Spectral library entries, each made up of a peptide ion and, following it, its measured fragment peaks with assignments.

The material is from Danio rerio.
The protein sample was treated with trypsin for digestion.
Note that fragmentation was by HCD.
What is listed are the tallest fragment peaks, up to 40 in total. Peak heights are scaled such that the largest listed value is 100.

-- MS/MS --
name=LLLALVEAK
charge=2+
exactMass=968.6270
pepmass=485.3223
质荷比 & 相对强度 & 归属 \\
199.181 & 100 & a2 \\
743.468 & 71 & y7 \\
227.176 & 49 & b2 \\
630.384 & 45 & y6 \\
559.346 & 22 & y5 \\
298.213 & 21 & int(LLA) \\
218.150 & 20 & y2 \\
347.193 & 19 & y3 \\
446.262 & 18 & y4 \\
185.129 & 16 & int(LA) \\
329.182 & 16 & y3-H2O \\
173.129 & 14 &  \\
856.552 & 12 & y8 \\
413.241 & 10 & int(ALVE) \\
147.113 & 9 & y1 \\
129.103 & 9 & y1-H2O \\
110.072 & 9 &  \\
157.134 & 7 & int(LA-CO) \\
697.402 & 7 &  \\
201.124 & 7 & y2-NH3 \\
397.281 & 6 & int(LALV) \\
102.055 & 6 & Imm-E \\
185.165 & 6 & int(LV-CO) \\
284.198 & 6 & int(ALV) \\
213.160 & 5 & int(LV) \\
227.222 & 5 &  \\
526.325 & 5 &  \\
342.203 & 5 & int(LVE) \\
229.119 & 4 & int(VE) \\
340.260 & 4 & b3 \\
300.156 & 4 & int(VEA) \\
120.081 & 4 &  \\
411.298 & 4 & b4 \\
130.087 & 3 & y1-NH3 \\
239.115 & 3 &  \\
369.287 & 3 &  \\
200.140 & 3 & y2-H2O \\
253.192 & 3 &  \\
427.256 & 3 &  \\
468.221 & 3 &  \\
Confidence: almost certain